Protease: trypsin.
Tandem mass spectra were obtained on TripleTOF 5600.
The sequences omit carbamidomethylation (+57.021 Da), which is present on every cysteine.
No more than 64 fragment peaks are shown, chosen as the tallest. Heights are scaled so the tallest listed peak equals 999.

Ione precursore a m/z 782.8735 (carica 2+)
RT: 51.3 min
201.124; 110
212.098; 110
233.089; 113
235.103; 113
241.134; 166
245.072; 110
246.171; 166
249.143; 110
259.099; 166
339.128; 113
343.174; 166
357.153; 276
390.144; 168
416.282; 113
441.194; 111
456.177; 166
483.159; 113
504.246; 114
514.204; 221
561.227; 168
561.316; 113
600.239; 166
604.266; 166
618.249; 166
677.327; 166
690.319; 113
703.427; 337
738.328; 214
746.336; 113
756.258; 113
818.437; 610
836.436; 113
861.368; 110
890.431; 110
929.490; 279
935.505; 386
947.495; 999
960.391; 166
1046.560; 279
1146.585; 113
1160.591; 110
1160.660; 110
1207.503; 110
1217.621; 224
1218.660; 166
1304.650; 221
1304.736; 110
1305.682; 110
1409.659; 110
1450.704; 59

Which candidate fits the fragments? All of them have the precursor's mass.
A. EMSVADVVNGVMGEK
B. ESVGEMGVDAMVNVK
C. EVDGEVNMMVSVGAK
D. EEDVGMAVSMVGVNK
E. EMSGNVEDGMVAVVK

Candidate E, EMSGNVEDGMVAVVK.

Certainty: 99%
Matched peaks:
390.14 int(MSGN)
416.28 y4
600.24 b6-18
618.25 b6
703.43 y7
818.44 y8
929.49 y9-18
947.50 y9
1046.56 y10
1160.59 y11
1217.62 y12
1304.65 y13